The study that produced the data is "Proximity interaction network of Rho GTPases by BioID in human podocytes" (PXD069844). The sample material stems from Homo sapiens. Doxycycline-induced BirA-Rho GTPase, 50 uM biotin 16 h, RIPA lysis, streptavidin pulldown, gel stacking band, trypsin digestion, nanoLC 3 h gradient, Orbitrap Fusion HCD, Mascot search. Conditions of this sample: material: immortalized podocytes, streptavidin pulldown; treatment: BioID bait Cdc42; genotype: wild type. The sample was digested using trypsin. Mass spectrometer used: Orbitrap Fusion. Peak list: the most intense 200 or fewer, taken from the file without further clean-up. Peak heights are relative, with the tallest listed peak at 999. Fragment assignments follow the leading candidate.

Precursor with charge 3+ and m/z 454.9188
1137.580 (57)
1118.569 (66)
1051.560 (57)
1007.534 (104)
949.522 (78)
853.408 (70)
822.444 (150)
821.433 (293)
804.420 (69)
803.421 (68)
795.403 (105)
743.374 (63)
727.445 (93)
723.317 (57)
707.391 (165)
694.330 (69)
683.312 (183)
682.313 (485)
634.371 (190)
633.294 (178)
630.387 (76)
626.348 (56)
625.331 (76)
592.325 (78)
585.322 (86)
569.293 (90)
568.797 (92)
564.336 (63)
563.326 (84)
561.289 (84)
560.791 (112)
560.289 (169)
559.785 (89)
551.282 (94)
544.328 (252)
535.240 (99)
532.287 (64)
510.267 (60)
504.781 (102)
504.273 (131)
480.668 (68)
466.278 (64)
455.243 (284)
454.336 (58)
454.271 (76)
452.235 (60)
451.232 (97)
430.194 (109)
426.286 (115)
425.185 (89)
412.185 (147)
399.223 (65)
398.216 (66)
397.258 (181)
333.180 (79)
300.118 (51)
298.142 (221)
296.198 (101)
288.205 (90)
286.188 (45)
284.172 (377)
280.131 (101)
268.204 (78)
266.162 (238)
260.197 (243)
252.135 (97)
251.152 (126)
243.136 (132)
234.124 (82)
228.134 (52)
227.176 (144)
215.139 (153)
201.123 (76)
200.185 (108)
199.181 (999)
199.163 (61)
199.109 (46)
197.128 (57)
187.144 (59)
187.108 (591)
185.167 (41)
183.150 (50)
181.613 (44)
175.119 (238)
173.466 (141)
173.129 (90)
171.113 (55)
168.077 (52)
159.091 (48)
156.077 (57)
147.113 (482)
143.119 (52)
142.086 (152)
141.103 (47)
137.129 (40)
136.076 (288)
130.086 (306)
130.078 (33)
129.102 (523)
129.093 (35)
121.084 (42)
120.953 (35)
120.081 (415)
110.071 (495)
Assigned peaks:
* 147.113 = y1 +K
* 284.172 = y2 +H
* 397.258 = y3 +L
* 544.328 = y4 +F
* 707.391 = y5 +Y
* 821.433 = y6 +N
* 1007.534 = y7 +K[Carboxymethyl]
* 504.273 = y7^2
* 568.797 = y8^2 +E
* 625.331 = y9^2 +I
* 227.176 = b2 +LI
* 129.102 = y1-H2O
* 130.086 = y1-NH3
* 266.162 = y2-H2O
* 804.420 = y6-NH3
* 1118.569 = y8-H2O
* 559.785 = y8-H2O^2
* 560.289 = y8-NH3^2
* 199.181 = a2
* 412.185 = internal EK[Carboxymethyl]N-H2O
* 425.185 = internal NYF
* 430.194 = internal EK[Carboxymethyl]N
* 110.071 = Imm-H
* 120.081 = Imm-F
* 136.076 = Imm-Y
* 121.084 = Imm-F M+1
* 200.185 = a2 M+1
* 560.791 = y8-NH3^2 M+1
* 561.289 = y8-NH3^2 M+2
* 569.293 = y8^2 M+1
Top hit: LIEK[Carboxymethyl]NYFLHK - leaning, 75%; else other - doubtful, 25%
Measured neutral mass: 1361.735 Da